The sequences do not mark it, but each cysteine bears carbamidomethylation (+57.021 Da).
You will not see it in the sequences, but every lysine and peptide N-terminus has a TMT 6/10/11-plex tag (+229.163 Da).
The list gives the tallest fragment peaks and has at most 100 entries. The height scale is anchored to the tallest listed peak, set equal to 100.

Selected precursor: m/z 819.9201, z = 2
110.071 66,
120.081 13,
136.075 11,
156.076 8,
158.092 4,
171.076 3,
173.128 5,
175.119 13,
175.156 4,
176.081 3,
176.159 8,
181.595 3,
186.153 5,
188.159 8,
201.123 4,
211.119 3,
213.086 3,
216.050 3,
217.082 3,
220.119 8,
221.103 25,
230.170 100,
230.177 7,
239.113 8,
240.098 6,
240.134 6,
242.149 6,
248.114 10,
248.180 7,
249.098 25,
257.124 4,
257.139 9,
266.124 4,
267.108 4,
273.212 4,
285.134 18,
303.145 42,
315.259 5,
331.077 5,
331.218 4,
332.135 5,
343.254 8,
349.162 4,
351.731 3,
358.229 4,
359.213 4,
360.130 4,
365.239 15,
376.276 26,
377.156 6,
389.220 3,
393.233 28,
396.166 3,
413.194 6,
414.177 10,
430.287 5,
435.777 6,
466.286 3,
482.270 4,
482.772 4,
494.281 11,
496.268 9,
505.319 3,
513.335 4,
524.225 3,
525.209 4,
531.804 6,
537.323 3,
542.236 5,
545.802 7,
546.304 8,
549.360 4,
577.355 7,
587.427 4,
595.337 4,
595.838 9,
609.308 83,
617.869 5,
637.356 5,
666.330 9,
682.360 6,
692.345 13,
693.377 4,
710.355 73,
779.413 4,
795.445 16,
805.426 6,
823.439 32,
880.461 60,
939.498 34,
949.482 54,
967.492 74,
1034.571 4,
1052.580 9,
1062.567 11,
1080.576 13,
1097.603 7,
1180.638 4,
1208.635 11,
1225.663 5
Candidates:
1) YTDTLGSIQQHF | 99%
Calculated mass: 1637.8252 Da; Error: +0.3 ppm; Cleavages seen: 10 of 11; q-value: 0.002; Observed mass: 1637.826 Da; Termini: one end was not made by the enzyme; Stretches of unproven order: H11-F12
Peak identities: imm H 110.07, imm F 120.08, imm Y 136.08, internal SI-CO 173.13, internal SI 201.12, internal TD 217.08, cleaved tag 230.17, internal IQ 242.15, internal QQ 257.12, internal QH 266.12, y2-H2O 285.13, y2 303.15, a1 365.24, b1 393.23, y3-H2O 413.19, y3-NH3 414.18, a2 466.29, b2 494.28, y4-NH3 542.24, b3 609.31, a4 682.36, b4-H2O 692.35, b4 710.36, a5 795.45, b5-H2O 805.43, b5 823.44, b6 880.46, a7 939.50, b7-H2O 949.48, b7 967.49, a8 1052.58, b8-H2O 1062.57, b8 1080.58, a9 1180.64, b9 1208.64

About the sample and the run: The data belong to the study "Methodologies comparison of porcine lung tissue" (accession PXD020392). The sample was taken from Sus scrofa domesticus. Experimental condition: material: lung tissue; tmt mix: control and hydrogen sulfide inhalation lung samples; fraction: fraction 4. Peptides were produced with trypsin as the protease. Setup: Orbitrap Fusion Lumos, HCD.